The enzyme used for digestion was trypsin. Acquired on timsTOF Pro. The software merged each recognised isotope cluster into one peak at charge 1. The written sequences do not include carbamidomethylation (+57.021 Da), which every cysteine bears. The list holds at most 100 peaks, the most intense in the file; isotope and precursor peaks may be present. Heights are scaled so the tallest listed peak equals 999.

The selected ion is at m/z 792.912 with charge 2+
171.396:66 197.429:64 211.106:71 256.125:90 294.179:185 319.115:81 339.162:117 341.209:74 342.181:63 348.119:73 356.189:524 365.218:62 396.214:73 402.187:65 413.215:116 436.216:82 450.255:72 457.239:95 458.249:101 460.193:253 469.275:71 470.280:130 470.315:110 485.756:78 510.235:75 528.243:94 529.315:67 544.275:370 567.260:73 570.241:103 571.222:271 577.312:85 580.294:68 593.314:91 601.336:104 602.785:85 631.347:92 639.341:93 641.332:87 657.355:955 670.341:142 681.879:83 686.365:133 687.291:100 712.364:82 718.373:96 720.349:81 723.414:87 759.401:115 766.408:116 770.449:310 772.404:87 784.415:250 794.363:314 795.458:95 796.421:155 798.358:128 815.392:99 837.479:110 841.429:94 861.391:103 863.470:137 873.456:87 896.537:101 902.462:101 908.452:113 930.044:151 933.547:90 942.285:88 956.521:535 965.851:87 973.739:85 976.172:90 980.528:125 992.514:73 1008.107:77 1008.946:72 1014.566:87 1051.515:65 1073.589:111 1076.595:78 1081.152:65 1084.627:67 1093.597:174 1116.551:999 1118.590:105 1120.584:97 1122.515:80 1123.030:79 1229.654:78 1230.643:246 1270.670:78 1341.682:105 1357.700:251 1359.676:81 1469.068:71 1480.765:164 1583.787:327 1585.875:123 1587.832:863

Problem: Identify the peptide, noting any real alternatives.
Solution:
- NIQLCWILSYFK (0.99)

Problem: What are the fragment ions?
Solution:
b2-NH3: 211.11
y2: 294.18
b3-NH3: 339.16
b3: 356.19
y3: 457.24
b4: 469.28
y4: 544.28
y5-H2O: 639.34
y5: 657.36
y10-H2O^2+: 670.34
y6: 770.45
precursor-NH3^2+: 784.42
b6-NH3: 798.36
b6: 815.39
y7: 956.52
y8: 1116.55
y9: 1229.65
y10: 1357.70